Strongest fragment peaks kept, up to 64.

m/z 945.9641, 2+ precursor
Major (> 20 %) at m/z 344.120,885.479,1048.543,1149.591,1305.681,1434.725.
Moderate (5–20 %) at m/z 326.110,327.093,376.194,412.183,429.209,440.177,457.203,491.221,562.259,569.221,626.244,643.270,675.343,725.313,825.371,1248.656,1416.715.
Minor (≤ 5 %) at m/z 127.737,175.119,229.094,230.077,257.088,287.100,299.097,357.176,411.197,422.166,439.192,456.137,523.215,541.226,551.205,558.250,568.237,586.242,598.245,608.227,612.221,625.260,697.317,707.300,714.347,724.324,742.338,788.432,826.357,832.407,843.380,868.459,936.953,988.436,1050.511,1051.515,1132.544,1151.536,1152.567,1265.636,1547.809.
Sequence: DNGGIEGVTYPILADSNR 0.99
PTMs: none; Formula: C80H127N23O30; Calculated mass: 1889.9119 Da; Mass error: +0.9 ppm; Share of listed intensity explained: 90%; Taxon: Cellulophaga lytica; Precursor neutral mass: 1889.914 Da; Residues the ladder does not order: D1-N2, S16-N17
Annotation: 175.119 is y1; 229.094 is NGG internal; 230.077 is b2; 287.100 is b3; 326.110 is b4-H2O; 327.093 is b4-NH3; 344.120 is b4; 357.176 is GGIE internal; 376.194 is y3; 429.209 is a5; 439.192 is b5-H2O; 440.177 is b5-NH3; 457.203 is b5; 491.221 is y4; 558.250 is a6; 562.259 is y5; 568.237 is b6-H2O; 569.221 is b6-NH3; 586.242 is b6; 625.260 is b7-H2O; 626.244 is b7-NH3; 643.270 is b7; 675.343 is y6; 714.347 is a8; 724.324 is b8-H2O; 725.313 is b8-NH3; 742.338 is b8; 788.432 is y7; 825.371 is b9-H2O; 826.357 is b9-NH3; 843.380 is b9; 868.459 is y8-NH3; 885.479 is y8; 936.953 is precursor-H2O 2+; 988.436 is b10-H2O; 1048.543 is y9; 1149.591 is y10; 1248.656 is y11; 1305.681 is y12; 1416.715 is y13-H2O; 1434.725 is y13; 1547.809 is y14

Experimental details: The study's record names Cellulophaga lytica and Pseudosulfitobacter pseudonitzschiae. Conditions of this sample: material: cells from agar colonies; medium: RMAR agar (1.2% agar). Enzymatic digestion was performed using trypsin. Note that the data were acquired on Orbitrap Exploris 480 with HCD fragmentation.